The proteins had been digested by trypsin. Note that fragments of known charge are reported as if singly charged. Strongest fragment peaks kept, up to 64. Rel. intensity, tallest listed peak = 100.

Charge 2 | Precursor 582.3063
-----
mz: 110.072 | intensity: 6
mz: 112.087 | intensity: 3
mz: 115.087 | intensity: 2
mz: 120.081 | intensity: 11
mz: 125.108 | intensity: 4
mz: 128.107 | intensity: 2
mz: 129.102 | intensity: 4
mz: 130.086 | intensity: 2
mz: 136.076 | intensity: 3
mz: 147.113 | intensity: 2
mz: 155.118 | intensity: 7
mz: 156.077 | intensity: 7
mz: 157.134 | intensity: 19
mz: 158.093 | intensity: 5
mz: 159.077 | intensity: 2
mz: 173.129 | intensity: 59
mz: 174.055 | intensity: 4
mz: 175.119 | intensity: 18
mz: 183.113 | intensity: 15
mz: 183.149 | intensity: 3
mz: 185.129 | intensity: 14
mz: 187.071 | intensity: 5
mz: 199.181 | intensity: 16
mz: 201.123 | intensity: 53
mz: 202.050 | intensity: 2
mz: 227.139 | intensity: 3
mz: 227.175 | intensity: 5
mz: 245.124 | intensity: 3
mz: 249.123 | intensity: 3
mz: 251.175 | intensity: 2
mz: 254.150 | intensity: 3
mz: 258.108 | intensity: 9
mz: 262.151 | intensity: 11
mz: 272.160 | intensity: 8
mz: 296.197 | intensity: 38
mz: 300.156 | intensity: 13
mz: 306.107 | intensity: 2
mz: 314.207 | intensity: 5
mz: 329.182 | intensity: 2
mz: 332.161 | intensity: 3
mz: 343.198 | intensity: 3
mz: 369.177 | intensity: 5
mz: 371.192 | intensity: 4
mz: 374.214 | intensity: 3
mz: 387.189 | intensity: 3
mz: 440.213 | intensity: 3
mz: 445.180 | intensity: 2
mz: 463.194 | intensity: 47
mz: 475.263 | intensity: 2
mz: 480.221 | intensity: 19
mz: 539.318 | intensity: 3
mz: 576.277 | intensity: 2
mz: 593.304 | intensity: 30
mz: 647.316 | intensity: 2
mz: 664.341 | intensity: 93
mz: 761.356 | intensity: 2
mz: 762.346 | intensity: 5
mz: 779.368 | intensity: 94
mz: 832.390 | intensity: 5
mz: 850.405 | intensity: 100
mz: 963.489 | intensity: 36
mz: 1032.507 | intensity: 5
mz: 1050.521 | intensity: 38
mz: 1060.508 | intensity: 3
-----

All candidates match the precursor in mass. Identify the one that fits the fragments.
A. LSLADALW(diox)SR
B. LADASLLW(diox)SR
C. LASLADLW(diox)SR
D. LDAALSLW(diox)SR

Option A. A count of matched b and y ions gives 11 for A, 8 for B, 8 for C and 7 for D.

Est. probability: 0.90
Peak assignments: 850.405 (y7) | 779.368 (y6) | 664.341 (y5) | 173.129 (a2) | 201.123 (b2) | 463.194 (y3-NH3) | 1050.521 (y9) | 296.197 (b3-H2O) | 963.489 (y8) | 593.304 (y4) | 480.221 (y3) | 157.134 (internal-LA-CO) | 175.119 (y1) | 183.113 (b2-H2O) | 185.129 (internal-LA) | 300.156 (internal-LAD) | 262.151 (y2) | 258.108 (internal-ADA) | 272.160 (internal-SLA) | 832.390 (y7-H2O) | 158.093 (y1-NH3) | 314.207 (b3) | 1032.507 (y9-H2O) | 187.071 (internal-AD) | 762.346 (y6-NH3) | 371.192 (internal-LADA) | 245.124 (y2-NH3) | 254.150 (internal-SLA-H2O) | 332.161 (internal-LW(diox)) | 387.189 (internal-SLAD) | 112.087 (R-NH3 immonium) | 576.277 (y4-NH3) | 647.316 (y5-NH3) | 159.077 (internal-AD-CO) | 306.107 (internal-W(diox)S) | 761.356 (y6-H2O)